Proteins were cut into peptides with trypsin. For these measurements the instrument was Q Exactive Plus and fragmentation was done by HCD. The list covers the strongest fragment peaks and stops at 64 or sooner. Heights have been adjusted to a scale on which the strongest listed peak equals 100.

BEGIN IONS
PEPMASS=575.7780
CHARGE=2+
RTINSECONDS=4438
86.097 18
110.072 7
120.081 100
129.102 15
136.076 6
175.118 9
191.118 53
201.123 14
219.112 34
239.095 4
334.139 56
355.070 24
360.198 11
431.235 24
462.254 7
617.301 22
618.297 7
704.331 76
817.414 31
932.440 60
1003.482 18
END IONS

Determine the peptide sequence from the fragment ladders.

With a charge of 2+, the precursor at m/z 575.7780 amounts to 1149.541 Da as a neutral molecule.

The y-ion series, read from the C-terminus, with a start of 19.018 (water plus a proton):
y1 175.118: +156.100 = R
y3 360.198: +185.080 = a gap that fits A + N, or G + Q (order open)
y4 431.235: +71.037 = A
y5 617.301: +186.066 = E(+57.02)
y6 704.331: +87.030 = S
y7 817.414: +113.083 = L/I
y8 932.440: +115.026 = D
y9 1003.482: +71.042 = A
Intact peptide (MH+) less the final y ion: 147.07 = F

Reading from the N-terminal end, the b series starts at a proton (1.007):
b2 219.112: +218.105 = a gap that fits A + F (order open)
b3 334.139: +115.027 = D

These singly charged ions give only part of the sequence: FADLSE(+57.02)A[185.080]R. Each L may be isoleucine.

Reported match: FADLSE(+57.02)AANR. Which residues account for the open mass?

AN accounts for the 185.080 gap (calc. 185.080).
Calculated mass 1149.541 Da; observed 1149.541 Da.

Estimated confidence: 90%
Peak annotations:
86.097 imm. L/I
120.081 imm. F
175.118 y1
191.118 a2
201.123 int. LS
219.112 b2
334.139 b3
360.198 y3
431.235 y4
617.301 y5
704.331 y6
817.414 y7
932.440 y8
1003.482 y9